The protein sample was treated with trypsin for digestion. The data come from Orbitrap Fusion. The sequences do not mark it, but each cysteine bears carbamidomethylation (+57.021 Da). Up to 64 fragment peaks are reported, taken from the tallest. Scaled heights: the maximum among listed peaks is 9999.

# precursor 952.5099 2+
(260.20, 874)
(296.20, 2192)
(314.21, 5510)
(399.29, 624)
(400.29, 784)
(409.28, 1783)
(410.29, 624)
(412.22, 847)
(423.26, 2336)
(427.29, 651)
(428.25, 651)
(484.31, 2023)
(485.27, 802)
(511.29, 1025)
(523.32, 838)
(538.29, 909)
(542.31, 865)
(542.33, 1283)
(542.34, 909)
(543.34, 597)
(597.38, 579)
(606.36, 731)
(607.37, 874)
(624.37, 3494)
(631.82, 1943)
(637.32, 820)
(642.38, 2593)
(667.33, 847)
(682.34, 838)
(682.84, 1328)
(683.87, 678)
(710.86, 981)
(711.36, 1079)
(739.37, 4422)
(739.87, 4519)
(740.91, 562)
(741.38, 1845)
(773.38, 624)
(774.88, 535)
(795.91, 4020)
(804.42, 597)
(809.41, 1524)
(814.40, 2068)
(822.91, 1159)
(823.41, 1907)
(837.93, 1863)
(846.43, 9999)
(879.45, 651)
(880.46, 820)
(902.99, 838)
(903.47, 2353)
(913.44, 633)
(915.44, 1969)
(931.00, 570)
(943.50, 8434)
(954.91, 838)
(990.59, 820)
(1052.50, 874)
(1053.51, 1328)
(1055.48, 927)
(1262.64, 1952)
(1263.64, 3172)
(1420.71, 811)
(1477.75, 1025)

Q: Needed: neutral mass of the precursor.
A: 1903.005 Da, from (m/z − 1.00728) × 2.

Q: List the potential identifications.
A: VLTIGGTPLHTFEDYIK [99%]

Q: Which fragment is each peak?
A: 846.43 y15^2 | 943.50 prec-H2O^2 | 314.21 b3 | 739.87 y13^2 iso1 | 739.37 y13^2 | 795.91 y14^2 | 624.37 b7-H2O | 642.38 b7 | 423.26 y3 | 296.20 b3-H2O | 814.40 y6 | 484.31 b5 | 915.44 y7 | 1262.64 y10 | 631.82 y10^2 | 823.41 b15^2 iso1 | 837.93 y15-NH3^2 | 741.38 b14^2 | 409.28 b4-H2O | 682.84 y11^2 iso1 | 822.91 b15^2 | 711.36 y12^2 iso1 | 1477.75 y13 | 710.86 y12^2 | 538.29 y4 | 260.20 y2 | 1052.50 y8 | 667.33 y5 | 523.32 b6-H2O | 682.34 y11^2 | 902.99 y16^2 | 1420.71 y12 | 683.87 b13^2 | 427.29 b4 | 879.45 b16^2 | 399.29 a4

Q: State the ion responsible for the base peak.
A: m/z 846.43 is assigned as y15^2, that is, the last 15 residues (TIGGTPLHTFEDYIK), charge 2+.

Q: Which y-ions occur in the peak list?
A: y2, y3, y4, y5, y6, y7, y8, y10, y11, y12, y13, y14, y15 and y16.

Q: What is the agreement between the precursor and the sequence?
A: Theory gives m/z 952.5118; the error is then -2.0 ppm.